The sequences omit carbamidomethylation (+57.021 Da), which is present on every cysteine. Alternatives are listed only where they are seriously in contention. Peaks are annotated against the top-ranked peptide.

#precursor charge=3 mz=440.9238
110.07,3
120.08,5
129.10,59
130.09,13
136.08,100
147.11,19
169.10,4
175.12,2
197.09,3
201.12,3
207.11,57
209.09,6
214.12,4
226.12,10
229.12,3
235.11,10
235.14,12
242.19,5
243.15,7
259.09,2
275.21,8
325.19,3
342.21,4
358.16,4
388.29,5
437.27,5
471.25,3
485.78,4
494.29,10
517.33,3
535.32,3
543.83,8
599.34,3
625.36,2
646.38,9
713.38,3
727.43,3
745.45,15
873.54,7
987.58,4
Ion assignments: 147.11: y1+ +K, 275.21: y2+ +K, 388.29: y3+ +L, 517.33: y4+ +E, 646.38: y5+ +E, 745.45: y6+ +V, 873.54: y7+ +K, 437.27: y7++, 987.58: y8+ +N, 494.29: y8++, 543.83: y9++ +V, 625.36: y10++ +Y, 235.11: b2+ +AY, 129.10: y1-H2O+, 130.09: y1-NH3+, 727.43: y6-H2O+, 485.78: y8-NH3++, 535.32: y9-NH3++, 207.11: a2+, 201.12: int. VE-CO, 214.12: int. VN, 229.12: int. VE, 242.19: int. LK, 243.15: int. NK, 259.09: int. EE, 342.21: int. VNK, 358.16: int. VEE, 471.25: int. VEEL, 136.08: imm(Y)
Putative peptide: AYVNKVEELKK (99%)
Modified residues: none
Chemical formula: C60H101N15O18
Cleavages seen: 10 of 10
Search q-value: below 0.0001
Protein's organism: Felis catus
Observed mass: 1319.750 Da
Stretches of unproven order: none

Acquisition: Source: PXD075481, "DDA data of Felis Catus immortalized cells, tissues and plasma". The sample derives from Felis catus. Tissue homogenized in 8 M urea, reduced (TCEP), alkylated (iodoacetamide), trypsin digested, C18 cleaned; nanoLC DDA on Q Exactive HF, mostly 4 h gradients, three replicate runs per tissue. Recorded for this sample: material: brain tissue; health: healthy. Proteins were subjected to digestion with trypsin. The peptide ions were fragmented by HCD; the mass spectrometer was Q Exactive HF.